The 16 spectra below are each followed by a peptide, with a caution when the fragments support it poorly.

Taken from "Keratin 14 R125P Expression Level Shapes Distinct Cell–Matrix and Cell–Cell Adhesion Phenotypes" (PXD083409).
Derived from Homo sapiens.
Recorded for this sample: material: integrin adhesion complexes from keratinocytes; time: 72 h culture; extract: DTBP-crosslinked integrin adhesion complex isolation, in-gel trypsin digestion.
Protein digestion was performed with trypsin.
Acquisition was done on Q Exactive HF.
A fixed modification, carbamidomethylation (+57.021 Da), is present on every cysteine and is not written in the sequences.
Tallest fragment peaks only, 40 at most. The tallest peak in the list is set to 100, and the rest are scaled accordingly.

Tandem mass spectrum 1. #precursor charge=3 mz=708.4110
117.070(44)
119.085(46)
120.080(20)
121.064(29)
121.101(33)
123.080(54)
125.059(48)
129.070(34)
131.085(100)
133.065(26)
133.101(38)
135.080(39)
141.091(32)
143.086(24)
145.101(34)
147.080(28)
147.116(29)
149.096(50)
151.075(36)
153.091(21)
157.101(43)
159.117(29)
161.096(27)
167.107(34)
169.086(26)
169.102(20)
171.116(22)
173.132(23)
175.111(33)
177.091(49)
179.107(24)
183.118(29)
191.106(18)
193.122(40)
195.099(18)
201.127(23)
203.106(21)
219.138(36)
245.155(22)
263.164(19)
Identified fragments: nothing assigned
Leading candidate: none found

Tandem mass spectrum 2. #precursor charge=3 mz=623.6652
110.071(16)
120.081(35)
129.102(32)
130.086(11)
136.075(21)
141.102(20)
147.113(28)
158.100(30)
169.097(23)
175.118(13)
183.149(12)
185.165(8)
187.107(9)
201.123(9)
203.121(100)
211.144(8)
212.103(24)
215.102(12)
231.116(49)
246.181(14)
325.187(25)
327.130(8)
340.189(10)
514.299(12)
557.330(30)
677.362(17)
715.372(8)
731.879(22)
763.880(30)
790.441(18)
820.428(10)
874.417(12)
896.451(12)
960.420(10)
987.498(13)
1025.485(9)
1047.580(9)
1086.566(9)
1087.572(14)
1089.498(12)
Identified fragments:
175.118: y1 +R
874.417: y7
987.498: y8 +I
1086.566: y9 +V
215.102: b2 +VD
187.107: a2
110.071: imm(H)
120.081: imm(F)
Leading candidate: VDLPATSVVITFHNEAR (probable)

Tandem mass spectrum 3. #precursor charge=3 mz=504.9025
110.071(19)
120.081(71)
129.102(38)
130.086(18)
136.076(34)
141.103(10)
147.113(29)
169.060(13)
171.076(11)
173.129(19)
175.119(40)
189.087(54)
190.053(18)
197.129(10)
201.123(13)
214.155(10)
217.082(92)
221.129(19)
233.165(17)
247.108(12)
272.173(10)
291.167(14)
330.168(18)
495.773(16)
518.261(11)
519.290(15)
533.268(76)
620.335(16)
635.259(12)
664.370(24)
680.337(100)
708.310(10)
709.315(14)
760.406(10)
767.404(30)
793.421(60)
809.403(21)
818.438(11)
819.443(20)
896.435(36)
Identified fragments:
175.119: y1 +R
635.259: y5
110.071: imm(H)
Leading candidate: HQGAEELLDEESR (unlikely)

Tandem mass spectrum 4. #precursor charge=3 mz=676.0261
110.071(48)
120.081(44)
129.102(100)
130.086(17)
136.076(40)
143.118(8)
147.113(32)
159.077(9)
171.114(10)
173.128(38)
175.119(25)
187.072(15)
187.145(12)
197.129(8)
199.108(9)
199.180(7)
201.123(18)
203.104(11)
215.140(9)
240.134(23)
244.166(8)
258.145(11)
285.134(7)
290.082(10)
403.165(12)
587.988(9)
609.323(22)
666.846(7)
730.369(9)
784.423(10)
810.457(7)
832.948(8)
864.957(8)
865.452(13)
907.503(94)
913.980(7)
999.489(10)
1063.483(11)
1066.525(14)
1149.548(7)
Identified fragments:
147.113: y1 +K
666.846: y12^2
864.957: y16^2
609.323: y17^3 +P
201.123: b2 +SI
129.102: y1-18
130.086: y1-17
832.948: y16-64^2
173.128: a2
865.452: y16^2 13C
Leading candidate: SIPPEGLAQSELM(ox)RLPSGK (possible)

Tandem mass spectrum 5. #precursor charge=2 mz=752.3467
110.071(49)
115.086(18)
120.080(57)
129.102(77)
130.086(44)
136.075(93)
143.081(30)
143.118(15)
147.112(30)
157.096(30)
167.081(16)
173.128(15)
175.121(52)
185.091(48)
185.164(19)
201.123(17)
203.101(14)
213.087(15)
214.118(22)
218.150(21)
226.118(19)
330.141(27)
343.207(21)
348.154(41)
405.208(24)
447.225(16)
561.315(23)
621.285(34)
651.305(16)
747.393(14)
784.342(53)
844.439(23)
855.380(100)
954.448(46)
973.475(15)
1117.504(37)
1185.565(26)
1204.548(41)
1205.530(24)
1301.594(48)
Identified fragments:
175.121: y1 +R
844.439: y7
973.475: y8 +E
226.118: b3 +APG
Leading candidate: APGASM(ox)ERPSAEER (possible)

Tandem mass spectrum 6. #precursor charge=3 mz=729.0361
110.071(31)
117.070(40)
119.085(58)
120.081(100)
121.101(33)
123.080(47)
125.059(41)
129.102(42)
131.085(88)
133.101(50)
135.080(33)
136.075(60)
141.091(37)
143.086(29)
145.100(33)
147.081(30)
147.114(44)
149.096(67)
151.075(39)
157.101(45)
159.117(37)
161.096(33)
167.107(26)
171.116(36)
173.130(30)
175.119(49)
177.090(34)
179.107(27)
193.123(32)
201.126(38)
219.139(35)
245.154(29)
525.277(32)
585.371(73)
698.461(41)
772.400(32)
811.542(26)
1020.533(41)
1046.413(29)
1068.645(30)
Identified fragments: nothing assigned
Leading candidate: unassigned

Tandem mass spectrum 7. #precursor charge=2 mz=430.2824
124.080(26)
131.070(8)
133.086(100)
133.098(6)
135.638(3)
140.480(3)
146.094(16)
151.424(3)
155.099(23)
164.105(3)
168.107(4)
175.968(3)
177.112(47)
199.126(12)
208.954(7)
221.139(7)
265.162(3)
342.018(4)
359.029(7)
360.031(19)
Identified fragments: nothing assigned
Leading candidate: no peptide assigned

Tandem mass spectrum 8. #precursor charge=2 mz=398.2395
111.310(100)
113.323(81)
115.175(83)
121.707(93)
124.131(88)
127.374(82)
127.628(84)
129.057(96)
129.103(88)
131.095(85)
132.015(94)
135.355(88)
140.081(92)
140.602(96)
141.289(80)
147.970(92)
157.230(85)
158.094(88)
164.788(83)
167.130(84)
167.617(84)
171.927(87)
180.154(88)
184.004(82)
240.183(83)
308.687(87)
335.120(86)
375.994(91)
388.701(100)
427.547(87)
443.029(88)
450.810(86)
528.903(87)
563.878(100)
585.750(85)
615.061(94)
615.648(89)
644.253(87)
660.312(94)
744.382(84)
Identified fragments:
129.103: y1-18
Leading candidate: KSTKFGK (unlikely)

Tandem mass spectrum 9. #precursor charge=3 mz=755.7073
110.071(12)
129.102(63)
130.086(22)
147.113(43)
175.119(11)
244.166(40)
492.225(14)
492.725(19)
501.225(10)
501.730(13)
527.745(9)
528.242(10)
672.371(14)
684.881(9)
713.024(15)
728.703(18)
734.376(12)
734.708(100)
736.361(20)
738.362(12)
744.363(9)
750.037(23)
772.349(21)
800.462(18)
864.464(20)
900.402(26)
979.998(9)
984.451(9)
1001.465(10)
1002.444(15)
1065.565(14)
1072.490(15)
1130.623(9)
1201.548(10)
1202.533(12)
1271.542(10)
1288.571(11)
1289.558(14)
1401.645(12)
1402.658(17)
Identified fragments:
147.113: y1 +K
736.361: y6
864.464: y7 +K
772.349: b6
900.402: b7 +Q
1001.465: b8 +T
501.225: b8^2
1072.490: b9 +A
1201.548: b10 +E
1288.571: b11 +S
1401.645: b12 +I
129.102: y1-18
130.086: y1-17
672.371: y6-64
800.462: y7-64
492.225: b8-18^2
492.725: b8-17^2
527.745: b9-18^2
528.242: b9-17^2
1271.542: b11-17
734.376: precursor-64^3
750.037: precursor-17^3
501.730: b8^2 13C
1402.658: b12 13C
Leading candidate: ELRDEEQTAESIKNQM(ox)TVK (confident)

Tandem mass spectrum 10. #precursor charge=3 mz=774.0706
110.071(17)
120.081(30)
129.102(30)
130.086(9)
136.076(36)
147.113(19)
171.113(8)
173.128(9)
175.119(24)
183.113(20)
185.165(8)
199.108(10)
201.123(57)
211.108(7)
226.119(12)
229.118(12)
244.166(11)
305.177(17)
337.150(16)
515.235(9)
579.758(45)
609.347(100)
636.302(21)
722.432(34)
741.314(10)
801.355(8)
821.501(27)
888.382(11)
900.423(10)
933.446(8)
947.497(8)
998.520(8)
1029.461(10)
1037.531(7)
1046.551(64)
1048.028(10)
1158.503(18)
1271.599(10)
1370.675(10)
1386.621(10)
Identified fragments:
175.119: y1 +R
609.347: y5
305.177: y5^2
722.432: y6 +I
821.501: y7 +V
947.497: y16^2
1046.551: y18^2 +PT
229.118: b2 +EV
1386.621: b12
211.108: b2-18
201.123: a2
171.113: internal PT-28
199.108: internal PT
110.071: imm(H)
Leading candidate: EVPTLDRADMEELVIPTHVR (probable)

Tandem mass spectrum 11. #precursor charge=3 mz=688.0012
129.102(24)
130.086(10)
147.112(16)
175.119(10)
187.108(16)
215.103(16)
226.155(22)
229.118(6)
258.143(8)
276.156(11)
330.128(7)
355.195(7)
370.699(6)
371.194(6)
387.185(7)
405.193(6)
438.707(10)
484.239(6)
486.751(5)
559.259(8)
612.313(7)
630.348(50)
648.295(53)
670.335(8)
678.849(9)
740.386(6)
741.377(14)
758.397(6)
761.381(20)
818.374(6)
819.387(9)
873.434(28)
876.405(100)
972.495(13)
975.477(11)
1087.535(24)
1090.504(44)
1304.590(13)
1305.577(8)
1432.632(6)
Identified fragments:
147.112: y1 +K
276.156: y2 +E
405.193: y3 +E
630.348: y5 +PK
758.397: y6 +Q
873.434: y7 +D
972.495: y8 +V
486.751: y8^2
1087.535: y9 +D
648.295: b6
761.381: b7 +L
876.405: b8 +D
438.707: b8^2
975.477: b9 +V
1090.504: b10 +D
1304.590: b12 +VD
1432.632: b13 +Q
129.102: y1-18
130.086: y1-17
258.143: y2-18
387.185: y3-18
740.386: y6-18
741.377: y6-17
370.699: y6-18^2
371.194: y6-17^2
187.108: internal DV-28
215.103: internal DV
226.155: internal PK
229.118: internal DL
330.128: internal DVD
355.195: internal PKE
484.239: internal PKEE
Leading candidate: SRTSTDLDVDVDQPKEEK (confident)

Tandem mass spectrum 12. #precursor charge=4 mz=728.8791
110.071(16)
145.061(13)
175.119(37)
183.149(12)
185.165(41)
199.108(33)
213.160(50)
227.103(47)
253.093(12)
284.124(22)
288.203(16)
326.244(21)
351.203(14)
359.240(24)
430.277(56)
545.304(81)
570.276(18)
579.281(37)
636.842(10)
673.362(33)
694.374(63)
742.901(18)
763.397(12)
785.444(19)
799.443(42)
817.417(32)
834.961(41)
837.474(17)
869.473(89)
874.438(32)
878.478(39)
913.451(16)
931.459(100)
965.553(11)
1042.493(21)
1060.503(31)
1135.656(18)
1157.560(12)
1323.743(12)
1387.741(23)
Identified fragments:
175.119: y1 +R
288.203: y2 +L
359.240: y3 +A
430.277: y4 +A
545.304: y5 +D
673.362: y6 +Q
817.417: y8 +SG
874.438: y9 +G
931.459: y10 +G
1060.503: y11 +E
1157.560: y12 +P
579.281: y12^2
213.160: b2 +VL
326.244: b3 +I
965.553: b8
1135.656: b10 +GI
1387.741: b12 +HD
694.374: b12^2
742.901: b13^2 +P
799.443: b14^2 +L
834.961: b15^2 +A
878.478: b16^2 +S
1042.493: y11-18
570.276: y12-18^2
1323.743: b12-64
869.473: b16-18^2
185.165: a2
145.061: internal GS
199.108: internal PE-28
227.103: internal PE
253.093: internal HD
284.124: internal PEG
110.071: imm(H)
Leading candidate: VLILEHM(ox)IGIHDPLASPEGGSGQDAALR (confident)

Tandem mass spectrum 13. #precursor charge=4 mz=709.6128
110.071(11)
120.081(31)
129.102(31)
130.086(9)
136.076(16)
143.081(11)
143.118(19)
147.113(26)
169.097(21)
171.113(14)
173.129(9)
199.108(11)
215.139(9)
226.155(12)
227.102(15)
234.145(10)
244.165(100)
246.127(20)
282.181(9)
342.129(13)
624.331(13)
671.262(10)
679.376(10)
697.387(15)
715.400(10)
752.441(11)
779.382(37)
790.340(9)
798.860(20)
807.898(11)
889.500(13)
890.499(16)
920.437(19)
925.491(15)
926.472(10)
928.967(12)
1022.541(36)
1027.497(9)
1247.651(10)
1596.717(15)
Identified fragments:
147.113: y1 +K
244.165: y2 +P
925.491: y8
1022.541: y9 +P
920.437: y18^2
143.081: b2 +AA
715.400: b8
129.102: y1-18
130.086: y1-17
226.155: y2-18
697.387: b8-18
169.097: internal PA
199.108: internal PE-28
215.139: internal IT
227.102: internal PE
282.181: internal LPA
342.129: internal PED
110.071: imm(H)
120.081: imm(F)
Leading candidate: AAGSITTLPALPEDGGSGAFPPGHFKDPK (probable)

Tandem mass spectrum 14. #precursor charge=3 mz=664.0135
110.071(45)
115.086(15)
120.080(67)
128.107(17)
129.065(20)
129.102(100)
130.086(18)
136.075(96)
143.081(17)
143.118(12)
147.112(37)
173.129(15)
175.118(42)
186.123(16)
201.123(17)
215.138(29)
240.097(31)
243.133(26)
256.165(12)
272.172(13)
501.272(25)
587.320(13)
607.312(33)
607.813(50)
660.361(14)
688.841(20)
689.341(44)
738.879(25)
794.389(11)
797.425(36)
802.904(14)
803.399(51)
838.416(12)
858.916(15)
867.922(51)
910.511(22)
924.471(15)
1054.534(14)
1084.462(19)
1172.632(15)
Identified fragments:
147.112: y1 +K
660.361: y6
797.425: y7 +H
910.511: y8 +I
1172.632: y10 +YV
129.102: y1-18
130.086: y1-17
240.097: b2-17
110.071: imm(H)
136.075: imm(Y)
Leading candidate: QQLDYGIYVIHQAEGKK (probable)

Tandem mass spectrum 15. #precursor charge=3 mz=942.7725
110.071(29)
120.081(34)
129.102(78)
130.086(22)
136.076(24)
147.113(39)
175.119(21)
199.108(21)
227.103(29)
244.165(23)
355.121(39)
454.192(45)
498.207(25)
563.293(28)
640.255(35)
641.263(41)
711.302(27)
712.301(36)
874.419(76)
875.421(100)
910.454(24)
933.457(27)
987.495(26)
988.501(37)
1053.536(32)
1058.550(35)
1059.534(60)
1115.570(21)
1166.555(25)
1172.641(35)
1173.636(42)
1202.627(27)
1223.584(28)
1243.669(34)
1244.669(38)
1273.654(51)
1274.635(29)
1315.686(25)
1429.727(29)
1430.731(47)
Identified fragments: nothing assigned
Leading candidate: none found

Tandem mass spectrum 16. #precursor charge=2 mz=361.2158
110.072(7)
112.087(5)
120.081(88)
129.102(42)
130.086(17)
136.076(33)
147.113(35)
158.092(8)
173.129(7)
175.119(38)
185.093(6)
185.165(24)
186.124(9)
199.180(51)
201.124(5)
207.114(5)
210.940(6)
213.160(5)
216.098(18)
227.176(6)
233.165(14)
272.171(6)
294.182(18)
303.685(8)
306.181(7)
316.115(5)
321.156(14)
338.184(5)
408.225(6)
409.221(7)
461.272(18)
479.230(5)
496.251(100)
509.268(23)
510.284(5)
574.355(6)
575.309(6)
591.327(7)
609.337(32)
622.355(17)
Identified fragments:
147.113: y1 +K
461.272: y5
574.355: y6 +L
575.309: b6
129.102: y1-18
130.086: y1-17
233.165: a2
216.098: internal SAG
120.081: imm(F)
Leading candidate: FLSAGVK (possible)